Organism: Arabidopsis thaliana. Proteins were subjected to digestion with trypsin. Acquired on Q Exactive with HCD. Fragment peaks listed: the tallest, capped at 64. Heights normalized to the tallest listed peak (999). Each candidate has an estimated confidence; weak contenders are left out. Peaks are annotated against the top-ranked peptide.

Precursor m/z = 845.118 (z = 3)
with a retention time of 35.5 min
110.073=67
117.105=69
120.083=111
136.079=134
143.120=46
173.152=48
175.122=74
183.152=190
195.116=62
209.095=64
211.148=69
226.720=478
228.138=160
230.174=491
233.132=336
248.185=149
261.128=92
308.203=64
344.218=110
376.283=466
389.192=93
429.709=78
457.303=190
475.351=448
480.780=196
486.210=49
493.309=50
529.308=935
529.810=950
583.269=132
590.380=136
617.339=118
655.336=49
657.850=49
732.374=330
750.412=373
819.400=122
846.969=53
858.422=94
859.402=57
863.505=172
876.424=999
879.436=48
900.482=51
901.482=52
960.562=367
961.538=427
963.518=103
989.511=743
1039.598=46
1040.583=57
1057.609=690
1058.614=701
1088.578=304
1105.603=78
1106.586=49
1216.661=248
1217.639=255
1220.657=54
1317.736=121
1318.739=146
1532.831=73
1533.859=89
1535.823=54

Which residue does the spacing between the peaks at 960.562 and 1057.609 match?
Observed 97.047, residue mass 97.053, matched to proline (P).

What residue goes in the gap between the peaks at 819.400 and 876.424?
The two peaks differ by 57.024; this matches glycine (G), residue mass 57.021.

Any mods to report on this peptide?
Yes, a TMT 6/10/11-plex tag on the N-terminus, carbamidomethylation on C3, carbamidomethylation on C15 and a TMT 6/10/11-plex tag on K18.

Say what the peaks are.
- y1 +K(tmt), 376.283
- y2 +V, 475.351
- y3 +D, 590.380
- y4 +C(cam), 750.412
- y5 +L, 863.505
- y6 +P, 960.562
- y6^2, 480.780
- y7 +P, 1057.609
- y7^2, 529.308
- y8 +Y, 1220.657
- y9 +P, 1317.736
- b1 +(tmt)-N, 344.218
- b2 +L, 457.303
- b3 +C(cam), 617.339
- b4 +D, 732.374
- b5 +S, 819.400
- b6 +G, 876.424
- b7 +I, 989.511
- b8 +V, 1088.578
- y7-18, 1039.598
- y7-17, 1040.583
- b6-18, 858.422
- b6-17, 859.402
- int PL-28, 183.152
- int PP, 195.116
- int PL, 211.148
- int VQ, 228.138
- int PY-28, 233.132
- int PY, 261.128
- int PPL, 308.203
- int QPY, 389.192
- int PLC(cam)D, 486.210
- int PPLC(cam)D, 583.269
- Imm-Y, 136.079
- tag ion, 230.174
- y7^2+i, 529.810
- y7+i, 1058.614
- y9+i, 1318.739

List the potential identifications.
(tmt)-NLC(cam)DSGIVQPYPPLC(cam)DVK(tmt)
Confidence in the match: 99%

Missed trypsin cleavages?
None present.

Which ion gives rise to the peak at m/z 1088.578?
For m/z 1088.578, the assignment is b8: the first 8 residues (NLCDSGIV), charge 1+.